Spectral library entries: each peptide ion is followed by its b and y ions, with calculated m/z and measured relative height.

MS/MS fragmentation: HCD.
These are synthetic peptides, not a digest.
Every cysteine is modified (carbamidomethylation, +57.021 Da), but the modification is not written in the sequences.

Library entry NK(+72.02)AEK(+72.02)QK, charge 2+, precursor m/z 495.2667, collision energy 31
147.113	152	y1
275.171	111	y2
315.166	515	b2
338.187	20	y5²⁺
358.185	13	b5²⁺
386.203	101	b3
438.245	172	y6²⁺
475.287	190	y3
515.246	40	b4
604.330	323	y4
675.367	999	y5
715.362	13	b5
843.421	6	b6
875.483	71	y6

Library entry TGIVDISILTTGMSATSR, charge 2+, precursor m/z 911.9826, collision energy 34
159.076	79	b2
175.119	177	y1
262.151	49	y2
272.160	398	b3
363.199	45	y3
371.229	67	b4
434.236	28	y4
486.256	242	b5
521.268	72	y5
569.300	31	y11²⁺
652.308	44	y6
709.330	266	y7
799.456	32	b8
810.377	264	y8
911.425	584	y9
912.540	245	b9
1024.509	785	y10
1137.593	298	y11
1224.625	999	y12
1337.709	165	y13
1452.736	359	y14
1551.805	125	y15

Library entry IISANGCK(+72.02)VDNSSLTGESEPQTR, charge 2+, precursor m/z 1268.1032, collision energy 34
175.119	85	y1
227.175	125	b2
276.167	77	y2
314.207	126	b3
501.278	999	y4
556.309	32	b6
630.321	107	y5
717.353	327	y6
846.395	61	y7
903.417	373	y8
1004.464	386	y9
1117.548	132	y10
1204.580	254	y11
1291.612	231	y12
1331.626	28	b12
1405.655	269	y13
1520.682	429	y14
1619.751	170	y15
1819.867	78	y16

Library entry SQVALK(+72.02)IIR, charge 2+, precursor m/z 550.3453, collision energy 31
175.119	799	y1
216.098	999	b2
288.203	423	y2
301.205	31	y4²⁺
315.166	273	b3
357.747	4	y5²⁺
386.203	77	b4
393.266	4	y6²⁺
401.287	167	y3
601.403	246	y4
714.487	161	y5
785.524	565	y6
884.593	672	y7

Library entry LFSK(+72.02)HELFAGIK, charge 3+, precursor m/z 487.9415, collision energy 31
147.113	766	y1
159.113	101	y3²⁺
194.631	3	y4²⁺
260.197	268	y2
261.160	190	b2
268.166	18	y5²⁺
317.218	219	y3
348.192	2	b3
388.255	174	y4
407.708	26	b6²⁺
457.758	543	y8²⁺
464.250	15	b7²⁺
535.324	207	y5
537.785	12	b8²⁺
548.308	25	b4
557.816	285	y9²⁺
601.332	958	y10²⁺
648.408	178	y6
658.356	37	b11²⁺
674.867	999	y11²⁺
685.367	21	b5
777.451	475	y7
814.409	105	b6
914.509	611	y8
927.493	9	b7
1074.562	10	b8
1114.625	34	y9
1145.599	2	b9
1201.658	12	y10
1202.620	91	b10

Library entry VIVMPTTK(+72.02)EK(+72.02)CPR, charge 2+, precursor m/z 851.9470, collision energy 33
175.119	58	y1
213.160	999	b2
272.172	107	y2
312.228	546	b3
443.269	14	b4
764.891	17	b12²⁺

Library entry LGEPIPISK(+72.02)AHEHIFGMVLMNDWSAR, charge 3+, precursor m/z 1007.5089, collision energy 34
171.113	249	b2
175.119	329	y1
300.155	139	b3
397.208	153	b4
510.292	132	b5
519.267	244	y4
879.378	173	y7
992.462	180	y8
1091.530	112	y9
1151.049	155	y19²⁺
1207.591	93	y20²⁺
1256.117	999	y21²⁺
1279.592	213	y11
1426.661	303	y12
1676.804	125	y14

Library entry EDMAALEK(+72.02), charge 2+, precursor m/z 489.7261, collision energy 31
245.077	331	b2
266.652	13	y4²⁺
348.177	540	y2
367.691	70	y6²⁺
376.117	45	b3
447.154	4	b4
461.261	467	y3
518.192	8	b5
532.298	999	y4
603.335	799	y5
631.276	13	b6
734.375	381	y6
849.402	132	y7

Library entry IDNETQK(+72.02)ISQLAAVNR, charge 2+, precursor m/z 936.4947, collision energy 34
175.119	264	y1
229.118	69	b2
289.162	215	y2
343.161	112	b3
388.230	173	y3
459.267	293	y4
472.204	94	b4
530.305	323	y5
573.251	46	b5
643.389	210	y6
701.310	63	b6
771.447	131	y7
858.479	999	y8
901.426	83	b7
971.563	704	y9
1171.679	558	y10
1299.738	317	y11
1342.685	33	b11
1400.786	224	y12
1529.828	35	y13

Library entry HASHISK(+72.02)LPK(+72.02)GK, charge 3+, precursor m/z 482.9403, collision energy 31
105.055	23	b2²⁺
147.113	290	y1
204.134	210	y2
209.103	231	b2
217.101	143	b4²⁺
251.155	199	y4²⁺
273.643	160	b5²⁺
296.135	66	b3
307.697	11	y5²⁺
317.159	189	b6²⁺
404.250	162	y3
407.755	3	y6²⁺
417.217	318	b7²⁺
433.194	467	b4
473.759	112	b8²⁺
501.303	999	y4
507.813	13	y8²⁺
546.278	27	b5
576.343	26	y9²⁺
614.387	165	y5
619.859	33	y10²⁺
633.310	40	b6
655.377	20	y11²⁺
814.503	107	y6
833.426	72	b7
901.535	262	y7
946.510	10	b8
1014.619	22	y8

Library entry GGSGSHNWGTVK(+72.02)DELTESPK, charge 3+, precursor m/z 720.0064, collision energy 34
147.113	386	y1
202.082	39	b3
244.166	545	y2
331.198	442	y3
460.240	63	y4
483.195	149	b6
561.288	323	y5
597.238	151	b7
674.372	285	y6
783.317	203	b8
803.415	273	y7
840.338	146	b9
918.441	999	y8
941.386	234	b10
1040.454	305	b11
1118.558	447	y9
1217.626	93	y10

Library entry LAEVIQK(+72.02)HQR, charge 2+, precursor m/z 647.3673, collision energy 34
175.119	344	y1
185.128	582	b2
303.178	213	y2
314.171	634	b3
384.709	41	y5²⁺
413.239	223	b4
440.236	320	y3
441.251	182	y6²⁺
490.785	191	y7²⁺
526.324	30	b5
555.307	161	y8²⁺
590.825	202	y9²⁺
640.353	406	y4
768.411	947	y5
881.495	999	y6
980.564	428	y7
991.557	39	b8
1109.606	375	y8
1119.616	28	b9
1180.643	135	y9

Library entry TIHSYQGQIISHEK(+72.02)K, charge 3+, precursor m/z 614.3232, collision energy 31
147.113	543	y1
215.139	133	b2
301.650	27	b5²⁺
307.169	85	y4²⁺
347.229	422	y2
350.685	241	y5²⁺
352.198	362	b3
365.680	125	b6²⁺
394.190	230	b7²⁺
407.227	99	y6²⁺
439.230	145	b4
458.220	351	b8²⁺
463.769	101	y7²⁺
476.271	308	y3
556.309	48	y9²⁺
602.293	53	b5
613.330	259	y4
620.338	79	y10²⁺
700.362	999	y5
701.870	188	y11²⁺
730.352	193	b6
745.386	311	y12²⁺
787.373	159	b7
813.446	814	y6
813.915	261	y13²⁺
847.928	13	b14²⁺
915.432	491	b8
926.531	393	y7
1028.516	132	b9
1054.589	6	y8
1111.611	209	y9
1141.600	22	b10
1239.669	33	y10
1402.733	29	y11
1489.765	13	y12

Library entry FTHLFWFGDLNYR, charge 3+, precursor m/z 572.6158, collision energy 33
175.119	246	y1
249.123	45	b2
338.182	74	y2
386.182	236	b3
452.225	324	y3
499.266	253	b4
565.309	527	y4
646.335	184	b5
680.336	286	y5
737.358	999	y6
832.414	116	b6
884.426	212	y7